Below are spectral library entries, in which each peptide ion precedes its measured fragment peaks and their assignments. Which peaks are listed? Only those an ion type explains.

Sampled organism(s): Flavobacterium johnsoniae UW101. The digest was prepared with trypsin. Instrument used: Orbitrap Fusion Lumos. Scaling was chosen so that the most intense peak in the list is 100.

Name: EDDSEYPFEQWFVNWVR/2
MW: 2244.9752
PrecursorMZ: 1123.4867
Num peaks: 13
175.118 16 y1
227.065 14 b2-H2O
332.108 13 a3
342.091 19 b3-H2O
374.169 15 PFE internal
429.123 20 b4-H2O
574.306 32 y4
673.378 13 y5
820.442 29 y6
1006.518 32 y7
1134.585 27 y8
1263.614 13 y9
1507.735 100 y11
Confidence: very strong